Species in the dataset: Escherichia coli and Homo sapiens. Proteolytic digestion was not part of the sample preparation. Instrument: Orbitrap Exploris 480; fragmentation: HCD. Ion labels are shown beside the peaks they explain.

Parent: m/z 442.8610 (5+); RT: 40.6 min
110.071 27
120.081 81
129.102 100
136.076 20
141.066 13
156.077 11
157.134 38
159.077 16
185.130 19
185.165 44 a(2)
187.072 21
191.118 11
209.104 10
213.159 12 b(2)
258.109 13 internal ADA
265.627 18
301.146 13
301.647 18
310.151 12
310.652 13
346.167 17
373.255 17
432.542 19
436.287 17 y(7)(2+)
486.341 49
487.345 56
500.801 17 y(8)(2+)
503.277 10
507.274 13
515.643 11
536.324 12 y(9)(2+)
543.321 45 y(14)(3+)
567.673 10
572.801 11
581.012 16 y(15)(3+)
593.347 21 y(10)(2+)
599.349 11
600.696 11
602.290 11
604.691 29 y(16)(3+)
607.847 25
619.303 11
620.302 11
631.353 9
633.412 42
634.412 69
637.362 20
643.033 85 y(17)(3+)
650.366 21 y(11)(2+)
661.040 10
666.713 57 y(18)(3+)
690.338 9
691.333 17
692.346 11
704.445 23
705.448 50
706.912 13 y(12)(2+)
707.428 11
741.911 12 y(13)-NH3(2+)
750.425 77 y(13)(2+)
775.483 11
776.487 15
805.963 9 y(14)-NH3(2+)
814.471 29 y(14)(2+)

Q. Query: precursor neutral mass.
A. It comes to 2209.269 Da, via (m/z − 1.00728) × 5.

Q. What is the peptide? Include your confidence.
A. VLADALKSINNAEKRGKRQV
P(correct): 0.99
Other candidates: none
Looks chimeric with: AHHTTAAFIRVV (3+), giving b(2) 209.104, y(3) 373.255, y(4) 486.341, y(5) 633.412, y(6) 704.445, y(7) 775.483